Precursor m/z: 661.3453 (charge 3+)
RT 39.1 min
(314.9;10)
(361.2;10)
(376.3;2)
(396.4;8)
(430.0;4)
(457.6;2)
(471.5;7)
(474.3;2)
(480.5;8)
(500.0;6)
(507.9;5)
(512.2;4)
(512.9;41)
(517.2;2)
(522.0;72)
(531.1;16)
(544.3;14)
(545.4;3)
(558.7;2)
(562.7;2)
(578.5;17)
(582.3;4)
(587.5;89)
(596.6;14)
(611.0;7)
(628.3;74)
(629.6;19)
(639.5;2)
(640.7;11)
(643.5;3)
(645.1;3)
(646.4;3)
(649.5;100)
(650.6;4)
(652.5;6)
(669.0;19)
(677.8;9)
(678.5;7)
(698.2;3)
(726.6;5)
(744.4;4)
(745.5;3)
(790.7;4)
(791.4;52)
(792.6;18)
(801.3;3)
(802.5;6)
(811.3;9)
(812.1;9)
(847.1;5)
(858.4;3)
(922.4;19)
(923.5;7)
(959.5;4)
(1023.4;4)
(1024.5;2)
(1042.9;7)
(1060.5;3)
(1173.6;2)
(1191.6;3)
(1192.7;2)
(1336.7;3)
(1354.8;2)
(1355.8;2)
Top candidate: [TMT6plex]-NTVLSGGTTMYPGIADR [99%]
Molecular formula: C82[13C]4H141N22[15N]O28S | Calculated mass: 1981.0142 Da | Share of listed intensity explained: 64% | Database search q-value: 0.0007 | Cleavage: one end was not made by the enzyme | Order taken from the database: N1-V3, L4-S5, P12-G13, D16-R17
Peak identities:
314.9: y6^2+
361.2: y3
396.4: y7^2+
474.3: y4
480.5: b8^2+
512.2: y9^2+
522.0: b9-H2O^2+
531.1: b9^2+
544.3: b3
545.4: b3 M+1
562.7: y10^2+
582.3: y11-H2O^2+
587.5: b10-H2O^2+
596.6: b10^2+
628.3: y6
669.0: b11-H2O^2+
677.8: b11^2+
744.4: b5
791.4: y7
792.6: y7 M+1
801.3: b6
802.5: b14-H2O^2+
811.3: b14^2+ or y16-NH3^2+
847.1: b15^2+
858.4: b7
922.4: y8
923.5: y8 M+1
959.5: b8
1023.4: y9
1024.5: y9 M+1
1060.5: b9
1173.6: b10-H2O
1191.6: b10
1192.7: b10 M+1
1336.7: b11-H2O
1354.8: b11
1355.8: b11 M+1

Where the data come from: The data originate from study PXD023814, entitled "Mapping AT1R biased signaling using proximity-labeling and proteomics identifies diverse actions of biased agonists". The sample was prepared from Homo sapiens. Conditions of this sample: material: cells (streptavidin-enriched proximity-labeled proteins); genotype: doxycycline-inducible AT1R-APEX overexpression; extract: biotin-streptavidin enrichment; method: TMT multiplexed labeling, Orbitrap. Digestion was done with trypsin. The experiment used CID for fragmentation. The fragment scans are low resolution (about ±0.5 m/z).